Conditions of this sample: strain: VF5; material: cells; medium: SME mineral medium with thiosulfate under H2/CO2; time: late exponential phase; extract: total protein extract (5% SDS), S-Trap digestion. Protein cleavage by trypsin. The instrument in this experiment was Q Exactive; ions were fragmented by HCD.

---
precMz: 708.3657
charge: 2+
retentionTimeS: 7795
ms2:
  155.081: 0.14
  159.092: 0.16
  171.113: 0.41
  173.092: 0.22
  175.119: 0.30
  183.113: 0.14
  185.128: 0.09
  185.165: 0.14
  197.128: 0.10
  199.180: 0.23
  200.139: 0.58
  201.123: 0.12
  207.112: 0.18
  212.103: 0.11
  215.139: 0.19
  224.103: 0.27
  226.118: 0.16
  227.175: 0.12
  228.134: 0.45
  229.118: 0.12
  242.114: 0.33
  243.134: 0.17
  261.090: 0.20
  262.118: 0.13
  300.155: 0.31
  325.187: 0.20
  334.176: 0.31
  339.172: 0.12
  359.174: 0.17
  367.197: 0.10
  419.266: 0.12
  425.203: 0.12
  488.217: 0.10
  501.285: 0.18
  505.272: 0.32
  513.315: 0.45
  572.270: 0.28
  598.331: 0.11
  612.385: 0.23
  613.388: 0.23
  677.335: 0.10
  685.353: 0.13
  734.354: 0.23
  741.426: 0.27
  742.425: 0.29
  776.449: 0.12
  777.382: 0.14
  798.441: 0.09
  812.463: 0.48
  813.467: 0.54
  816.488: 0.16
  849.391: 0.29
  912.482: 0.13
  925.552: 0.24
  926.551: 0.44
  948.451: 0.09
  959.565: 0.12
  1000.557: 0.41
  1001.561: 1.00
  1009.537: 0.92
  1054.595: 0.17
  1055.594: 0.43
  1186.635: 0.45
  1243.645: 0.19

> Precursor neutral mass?
That works out to 1414.717 Da: (m/z − 1.00728) × 2.

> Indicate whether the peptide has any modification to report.
No modification to report.

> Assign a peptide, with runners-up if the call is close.
ATSFPNLIFYDK
Match confidence: very high, 99%
Not ruled out: none in contention

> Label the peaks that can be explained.
y3+ at 425.203, y4+ at 572.270, y5+ at 685.353, y6+ at 798.441, y7+ at 912.482, y8+ at 1009.537, y8++ at 505.272, y10+ at 1243.645, b2+ at 173.092, b2-H2O+ at 155.081, b3-H2O+ at 242.114
Apparently also in the isolation window: NLMELAEVPQLR/2 at m/z 706.88, with y1+ at 175.119, b2+ at 228.134, b3+ at 359.174, b4+ at 488.217, y4+ at 513.315, y5+ at 612.385, y6+ at 741.426, y7+ at 812.463, y8+ at 925.552, y9+ at 1054.595